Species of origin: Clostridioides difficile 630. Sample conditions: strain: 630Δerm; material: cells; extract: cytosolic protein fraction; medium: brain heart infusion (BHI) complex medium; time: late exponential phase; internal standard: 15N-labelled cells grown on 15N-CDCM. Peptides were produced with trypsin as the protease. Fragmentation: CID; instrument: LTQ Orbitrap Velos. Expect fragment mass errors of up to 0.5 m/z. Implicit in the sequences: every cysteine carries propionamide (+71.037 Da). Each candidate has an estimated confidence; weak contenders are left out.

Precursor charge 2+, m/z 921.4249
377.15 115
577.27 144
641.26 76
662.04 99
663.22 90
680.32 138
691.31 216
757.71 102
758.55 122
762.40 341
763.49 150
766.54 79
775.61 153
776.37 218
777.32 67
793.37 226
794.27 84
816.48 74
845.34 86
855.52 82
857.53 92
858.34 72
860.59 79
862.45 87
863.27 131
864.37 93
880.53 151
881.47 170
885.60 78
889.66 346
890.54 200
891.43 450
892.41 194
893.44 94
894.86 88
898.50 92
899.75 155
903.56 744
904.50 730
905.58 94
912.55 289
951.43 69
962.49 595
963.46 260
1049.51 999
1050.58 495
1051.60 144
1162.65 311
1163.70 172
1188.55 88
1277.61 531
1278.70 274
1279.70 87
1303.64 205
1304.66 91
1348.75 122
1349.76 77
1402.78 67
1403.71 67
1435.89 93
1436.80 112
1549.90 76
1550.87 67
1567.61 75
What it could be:
* YENSADLSAEANSITEK (0.99)
Modifications: none | Mass error: +1.4 ppm | Explained intensity: 58% | Cleavages seen: 11 of 16 | Source protein: Cell wall binding protein cwp2 (cwp2, Q183M5) | Neutral mass: 1840.835 Da
Explained peaks: 377.15 [y3]; 577.27 [y5]; 680.32 [b6]; 691.31 [y6]; 762.40 [y7]; 763.49 [y7 13C]; 766.54 [y15-H2O^2]; 775.61 [y15^2]; 776.37 [b7-NH3]; 777.32 [b7-NH3 13C]; 793.37 [b7]; 794.27 [b7 13C]; 862.45 [b8-H2O]; 863.27 [b8-NH3]; 864.37 [b8-NH3 13C]; 891.43 [y8]; 892.41 [y8 13C]; 912.55 [precursor-H2O^2]; 951.43 [b9]; 962.49 [y9]; 963.46 [y9 13C]; 1049.51 [y10]; 1050.58 [y10 13C]; 1162.65 [y11]; 1163.70 [y11 13C]; 1277.61 [y12]; 1278.70 [y12 13C]; 1348.75 [y13]; 1349.76 [y13 13C]